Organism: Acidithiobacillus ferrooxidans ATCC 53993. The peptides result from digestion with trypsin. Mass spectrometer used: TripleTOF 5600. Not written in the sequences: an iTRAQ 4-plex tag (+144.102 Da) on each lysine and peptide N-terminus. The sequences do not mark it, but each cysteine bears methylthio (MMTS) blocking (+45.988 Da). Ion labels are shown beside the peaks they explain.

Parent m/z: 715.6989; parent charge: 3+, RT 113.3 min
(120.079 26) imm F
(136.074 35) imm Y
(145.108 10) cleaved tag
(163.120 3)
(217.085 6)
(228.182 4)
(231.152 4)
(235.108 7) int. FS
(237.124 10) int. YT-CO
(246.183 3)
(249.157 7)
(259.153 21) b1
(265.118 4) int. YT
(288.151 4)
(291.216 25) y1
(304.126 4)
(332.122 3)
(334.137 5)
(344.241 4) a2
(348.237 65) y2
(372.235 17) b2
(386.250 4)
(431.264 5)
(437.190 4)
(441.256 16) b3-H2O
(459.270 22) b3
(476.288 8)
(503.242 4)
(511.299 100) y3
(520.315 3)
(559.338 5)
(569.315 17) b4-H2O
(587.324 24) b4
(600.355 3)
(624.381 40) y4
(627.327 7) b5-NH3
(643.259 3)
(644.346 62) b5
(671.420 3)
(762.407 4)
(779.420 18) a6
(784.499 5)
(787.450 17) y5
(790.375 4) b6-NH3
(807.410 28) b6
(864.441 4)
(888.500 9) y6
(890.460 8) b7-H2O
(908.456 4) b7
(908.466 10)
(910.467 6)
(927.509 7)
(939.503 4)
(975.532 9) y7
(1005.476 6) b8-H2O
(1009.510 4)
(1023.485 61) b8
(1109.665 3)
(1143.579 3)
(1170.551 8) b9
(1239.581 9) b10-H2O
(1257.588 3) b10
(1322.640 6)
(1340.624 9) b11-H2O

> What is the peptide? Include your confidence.
NLSQGYTDFSTYIYGK
Confidence in the match: 99%

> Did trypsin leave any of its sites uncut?
None.

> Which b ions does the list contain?
b1, b2, b3, b4, b5, b6, b7, b8, b9 and b10.

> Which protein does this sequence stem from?
Cyclic nucleotide-binding domain-containing protein (DN052_14160, A0A2W1KL71), residues 146 to 161.

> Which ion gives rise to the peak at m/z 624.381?
At m/z 624.381: y4, corresponding to the last 4 residues (IYGK), charge 1+.